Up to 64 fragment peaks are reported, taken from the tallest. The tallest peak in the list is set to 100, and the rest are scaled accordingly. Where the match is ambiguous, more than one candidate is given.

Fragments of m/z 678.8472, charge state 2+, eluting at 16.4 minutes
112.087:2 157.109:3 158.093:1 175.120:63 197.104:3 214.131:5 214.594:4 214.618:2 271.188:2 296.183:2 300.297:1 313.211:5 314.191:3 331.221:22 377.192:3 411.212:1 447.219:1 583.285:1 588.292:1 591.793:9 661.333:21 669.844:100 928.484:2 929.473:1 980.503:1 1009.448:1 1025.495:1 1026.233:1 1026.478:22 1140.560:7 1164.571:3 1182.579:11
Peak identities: 175.120: y_1 +R, 331.221: y_2 +R, 980.503: y_8, 214.131: b_2 +GR, 377.192: b_3 +Y, 588.292: b_5 +PN, 1026.478: b_9, 1182.579: b_10 +R, 591.793: b_10^2, 157.109: y_1-H2O, 158.093: y_1-NH3, 313.211: y_2-H2O, 314.191: y_2-NH3, 197.104: b_2-NH3, 447.219: b_8-H2O^2, 1009.448: b_9-NH3, 1164.571: b_10-H2O, 583.285: b_10-NH3^2, 669.844: precursor-H2O^2, 112.087: immonium R-NH3
Top hit: GRYPNHSVDRR - 0.99
Modified residues: none
Error: -0.6 ppm
Matched intensity: 85%
Bond coverage: 5 of 10
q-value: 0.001
Protein: Scaffold attachment factor B1 (Safb, D3YXK2)
Location: 777-787
Taxon: Mus musculus
Observed mass: 1355.680 Da
Order not fixed by the main ion series: G1-R2, P4-N5, H6-D9

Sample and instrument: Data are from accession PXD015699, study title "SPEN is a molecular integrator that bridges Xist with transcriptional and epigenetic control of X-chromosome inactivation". Taxonomy: Mus musculus. Sample details: material: nuclear extract; extract: GFP-trap immunoprecipitate. Proteins were subjected to digestion with trypsin. Note that the data were acquired on Q Exactive HF-X with HCD fragmentation.